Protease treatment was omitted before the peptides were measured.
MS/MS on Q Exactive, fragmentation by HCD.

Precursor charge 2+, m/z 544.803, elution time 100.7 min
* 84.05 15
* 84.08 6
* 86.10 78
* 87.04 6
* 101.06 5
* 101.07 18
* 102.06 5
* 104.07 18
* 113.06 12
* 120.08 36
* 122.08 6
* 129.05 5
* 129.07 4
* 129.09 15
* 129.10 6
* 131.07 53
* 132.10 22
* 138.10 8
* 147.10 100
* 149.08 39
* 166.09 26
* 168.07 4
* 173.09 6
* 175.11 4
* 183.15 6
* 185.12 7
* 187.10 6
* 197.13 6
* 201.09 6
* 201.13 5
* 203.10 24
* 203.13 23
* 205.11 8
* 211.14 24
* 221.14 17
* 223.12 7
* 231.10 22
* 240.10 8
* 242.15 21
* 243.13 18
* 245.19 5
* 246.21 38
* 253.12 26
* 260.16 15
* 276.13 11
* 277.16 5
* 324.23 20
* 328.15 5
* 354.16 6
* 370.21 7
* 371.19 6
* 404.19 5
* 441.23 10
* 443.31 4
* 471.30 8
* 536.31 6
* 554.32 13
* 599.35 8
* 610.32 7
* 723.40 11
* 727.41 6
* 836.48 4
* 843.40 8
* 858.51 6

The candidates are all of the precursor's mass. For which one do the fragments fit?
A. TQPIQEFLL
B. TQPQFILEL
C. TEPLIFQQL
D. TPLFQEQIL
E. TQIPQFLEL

Best fit: C

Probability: 99%
Ion assignments: {"84.05": "imm(E-H2O)", "86.10": "imm(L/I)", "101.07": "imm(Q)", "102.06": "imm(E)", "120.08": "imm(F)", "132.10": "y1", "203.10": "a2", "231.10": "b2", "242.15": "y2-H2O", "243.13": "y2-NH3", "260.16": "y2", "324.23": "int PLI", "328.15": "b3", "370.21": "y3-H2O", "371.19": "y3-NH3", "404.19": "int FQQ", "441.23": "b4", "471.30": "int PLIF", "536.31": "b5-H2O", "554.32": "b5", "599.35": "int PLIFQ", "727.41": "int PLIFQQ", "858.51": "y7"}